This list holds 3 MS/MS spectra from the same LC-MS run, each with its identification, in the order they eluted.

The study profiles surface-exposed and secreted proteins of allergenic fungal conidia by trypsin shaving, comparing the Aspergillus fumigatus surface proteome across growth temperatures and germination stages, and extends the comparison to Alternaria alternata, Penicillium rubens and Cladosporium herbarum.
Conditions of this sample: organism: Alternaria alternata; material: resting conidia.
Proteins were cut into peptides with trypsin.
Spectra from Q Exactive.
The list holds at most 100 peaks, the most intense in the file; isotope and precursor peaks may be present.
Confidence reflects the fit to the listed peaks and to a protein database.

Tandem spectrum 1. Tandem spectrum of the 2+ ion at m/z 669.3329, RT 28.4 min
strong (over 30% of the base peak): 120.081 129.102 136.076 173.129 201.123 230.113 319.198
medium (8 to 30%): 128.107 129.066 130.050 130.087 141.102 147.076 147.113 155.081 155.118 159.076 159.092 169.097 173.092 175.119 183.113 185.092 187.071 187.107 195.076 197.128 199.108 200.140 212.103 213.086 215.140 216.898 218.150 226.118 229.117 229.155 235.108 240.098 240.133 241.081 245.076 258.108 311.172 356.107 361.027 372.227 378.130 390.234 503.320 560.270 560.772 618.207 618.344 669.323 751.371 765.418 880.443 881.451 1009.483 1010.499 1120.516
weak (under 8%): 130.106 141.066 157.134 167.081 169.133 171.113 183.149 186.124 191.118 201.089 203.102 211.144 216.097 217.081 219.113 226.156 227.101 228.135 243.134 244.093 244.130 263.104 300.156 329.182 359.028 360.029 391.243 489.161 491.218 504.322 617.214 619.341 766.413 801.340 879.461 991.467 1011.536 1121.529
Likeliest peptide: VTQEDFDLATAK, very high
Modified residues: none | Precursor error: +0.1 ppm | Share of listed intensity explained: 48% | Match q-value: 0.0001 | Order taken from the database: V1-T2
Labelled peaks: 147.11 y1; 218.15 y2; 319.20 y3; 390.23 y4; 503.32 y5; 618.34 y6; 765.42 y7; 880.44 y8; 1009.48 y9; 201.12 b2; 329.18 b3; 1120.52 b10; 129.10 y1-H2O; 130.09 y1-NH3; 200.14 y2-H2O; 372.23 y4-H2O; 991.47 y9-H2O; 560.27 y10-H2O^2; 183.11 b2-H2O; 311.17 b3-H2O; 173.13 a2; 226.12 ATA-H2O internal; 244.13 ATA internal; 300.16 DLA internal; 378.13 DFD internal; 491.22 DFDL internal; 120.08 immonium F; 130.11 y1-H2O+i; 504.32 y5+i; 560.77 y10-H2O^2+i; 881.45 y8+i; 1121.53 b10+i

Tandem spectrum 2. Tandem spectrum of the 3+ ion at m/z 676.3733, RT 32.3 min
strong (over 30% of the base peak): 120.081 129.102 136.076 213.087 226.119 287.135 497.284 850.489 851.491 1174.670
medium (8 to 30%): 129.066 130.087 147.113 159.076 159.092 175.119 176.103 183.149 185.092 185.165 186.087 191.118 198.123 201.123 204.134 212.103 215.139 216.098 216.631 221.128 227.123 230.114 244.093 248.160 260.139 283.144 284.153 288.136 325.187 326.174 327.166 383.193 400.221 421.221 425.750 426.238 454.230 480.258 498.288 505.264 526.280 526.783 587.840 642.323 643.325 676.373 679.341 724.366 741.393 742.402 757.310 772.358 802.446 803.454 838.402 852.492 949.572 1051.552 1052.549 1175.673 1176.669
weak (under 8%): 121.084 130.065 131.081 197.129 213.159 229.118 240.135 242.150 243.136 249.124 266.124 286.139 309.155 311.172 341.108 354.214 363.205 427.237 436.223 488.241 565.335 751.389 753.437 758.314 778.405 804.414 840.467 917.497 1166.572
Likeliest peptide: TGQLPDLGAPQVPGAKPPQR, very high
Modified residues: none | Precursor error: +1.0 ppm | Share of listed intensity explained: 41% | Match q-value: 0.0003 | Order taken from the database: T1-G2, P5-A9, P10-Q11, G14-K16, P17-Q19
Labelled peaks: 175.12 y1; 497.28 y4; 753.44 y7; 850.49 y8; 425.75 y8^2; 949.57 y9; 1174.67 y11; 587.84 y11^2; 159.08 b2; 287.14 b3; 400.22 b4; 480.26 y4-NH3; 383.19 b4-NH3; 131.08 a2; 676.37 p^3; 226.12 GAP internal; 242.15 LGA internal; 286.14 DLG internal; 325.19 PQV internal; 326.17 LPD internal; 354.21 PGAK internal; 454.23 QLPD internal; 227.12 GAP internal+i; 288.14 b3+i; 498.29 y4+i; 851.49 y8+i; 852.49 y8+2i; 1175.67 y11+i; 1176.67 y11+2i

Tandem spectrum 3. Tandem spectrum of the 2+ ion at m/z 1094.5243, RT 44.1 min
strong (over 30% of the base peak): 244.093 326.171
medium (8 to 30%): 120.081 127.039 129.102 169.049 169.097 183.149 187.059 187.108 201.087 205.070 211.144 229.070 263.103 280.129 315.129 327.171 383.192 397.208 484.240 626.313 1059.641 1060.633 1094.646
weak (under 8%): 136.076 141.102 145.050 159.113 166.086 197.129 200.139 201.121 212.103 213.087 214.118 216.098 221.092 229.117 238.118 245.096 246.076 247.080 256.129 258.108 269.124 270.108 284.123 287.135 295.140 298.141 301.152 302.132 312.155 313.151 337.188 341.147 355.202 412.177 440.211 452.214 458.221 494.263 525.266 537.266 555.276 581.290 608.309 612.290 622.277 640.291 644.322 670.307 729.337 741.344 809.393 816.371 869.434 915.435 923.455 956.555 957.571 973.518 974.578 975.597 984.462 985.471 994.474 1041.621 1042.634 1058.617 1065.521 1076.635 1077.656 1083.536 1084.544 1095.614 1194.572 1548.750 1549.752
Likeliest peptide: GGEAPLDPASVEAAKDDVSVNF, very high
Modified residues: none | Precursor error: +0.4 ppm | Share of listed intensity explained: 18% | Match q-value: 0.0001 | From protein: D-lactate dehydratase (AA0117_g10243, A0A177DJG2) | Order taken from the database: G1-E3, P8-V11, A14-V20
Labelled peaks: 166.09 y1; 280.13 y2; 1065.52 y10; 1548.75 y15; 244.09 b3; 315.13 b4; 412.18 b5; 525.27 b6; 640.29 b7; 994.47 b11; 1194.57 b13; 263.10 y2-NH3; 622.28 b7-H2O; 216.10 a3; 287.14 a4; 120.08 immonium F; 245.10 b3+i; 1549.75 y15+i